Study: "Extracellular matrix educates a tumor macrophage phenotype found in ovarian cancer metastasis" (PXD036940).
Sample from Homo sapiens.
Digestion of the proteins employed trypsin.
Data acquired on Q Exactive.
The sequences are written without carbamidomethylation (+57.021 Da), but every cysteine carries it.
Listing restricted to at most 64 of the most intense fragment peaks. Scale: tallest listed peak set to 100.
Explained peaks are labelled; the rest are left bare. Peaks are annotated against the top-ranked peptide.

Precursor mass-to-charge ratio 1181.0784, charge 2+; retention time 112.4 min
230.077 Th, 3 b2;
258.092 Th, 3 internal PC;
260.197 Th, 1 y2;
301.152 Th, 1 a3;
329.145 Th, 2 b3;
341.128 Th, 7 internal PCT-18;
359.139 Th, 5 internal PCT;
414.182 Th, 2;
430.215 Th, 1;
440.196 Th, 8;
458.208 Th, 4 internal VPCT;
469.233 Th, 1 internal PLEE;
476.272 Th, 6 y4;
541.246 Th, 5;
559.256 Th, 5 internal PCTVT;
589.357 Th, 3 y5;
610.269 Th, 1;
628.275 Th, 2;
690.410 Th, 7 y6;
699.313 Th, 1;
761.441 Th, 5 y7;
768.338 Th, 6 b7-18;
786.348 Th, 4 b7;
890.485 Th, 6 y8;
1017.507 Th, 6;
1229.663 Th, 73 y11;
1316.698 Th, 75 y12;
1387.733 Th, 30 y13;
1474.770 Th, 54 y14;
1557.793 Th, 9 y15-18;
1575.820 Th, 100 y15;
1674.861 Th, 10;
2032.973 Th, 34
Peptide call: (+43.01)-GEVPCTVTSASPLEEATLSELK (tentative)
Measured neutral mass: 2360.142 Da